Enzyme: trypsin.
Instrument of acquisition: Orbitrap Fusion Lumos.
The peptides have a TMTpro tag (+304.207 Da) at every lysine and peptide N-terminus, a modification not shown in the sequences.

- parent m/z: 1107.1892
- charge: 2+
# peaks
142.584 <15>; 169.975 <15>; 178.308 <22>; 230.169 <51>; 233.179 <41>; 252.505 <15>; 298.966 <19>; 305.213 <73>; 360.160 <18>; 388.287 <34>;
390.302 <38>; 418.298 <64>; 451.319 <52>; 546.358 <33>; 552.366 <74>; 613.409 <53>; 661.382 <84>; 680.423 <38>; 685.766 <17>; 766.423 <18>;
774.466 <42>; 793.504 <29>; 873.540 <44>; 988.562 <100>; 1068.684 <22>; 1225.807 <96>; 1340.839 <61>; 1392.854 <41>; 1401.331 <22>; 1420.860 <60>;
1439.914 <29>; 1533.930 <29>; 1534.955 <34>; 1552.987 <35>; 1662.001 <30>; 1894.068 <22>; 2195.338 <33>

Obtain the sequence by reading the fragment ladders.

The precursor is at m/z 1107.1892, its charge is 2+, and its neutral mass is 2212.364 Da.

The y ladder begins at 19.018 (water plus a proton) and is read from the C-terminus:
y1 451.319: +432.301 = K(+304.21)
y2 552.366: +101.047 = T
y3 680.423: +128.057 = Q
y4 793.504: +113.081 = L/I
y5 1225.807: +432.303 = K(+304.21)
y6 1340.839: +115.032 = D
y7 1439.914: +99.075 = V
y8 1552.987: +113.073 = L/I
From: last y ion; to: whole peptide (MH+); difference: 660.38 = an unassigned stretch

b ions, from the N-terminus, starting at a proton (1.007):
b1 418.298: +417.291 = L/I with the terminal +304.21
b2 546.358: +128.060 = Q
b3 661.382: +115.024 = D
b4 774.466: +113.084 = L/I
b5 873.540: +99.074 = V
b6 988.562: +115.022 = D
b7 1420.860: +432.298 = K(+304.21)
b9 1662.001: +241.141 = a gap consistent with L/I + Q
From the final b ion to the full peptide (MH+, water subtracted): 533.36 = a gap consistent with K(+304.21) + T

We match the spectrum to LQDLVDKLQTK, calculated mass 2212.361 Da. The steps do not tell L from I, so the letters chosen there are not shown by the ladders.

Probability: 0.99
Explained peaks:
ion	m/z
intact tag	305.213
a1+	390.302
b1+	418.298
y1+	451.319
b2+	546.358
y2+	552.366
y5++	613.409
b3+	661.382
y3+	680.423
b4+	774.466
y4+	793.504
b5+	873.540
b6+	988.562
y5+	1225.807
y6+	1340.839
b7+	1420.860
y7+	1439.914
y8+	1552.987
b9+	1662.001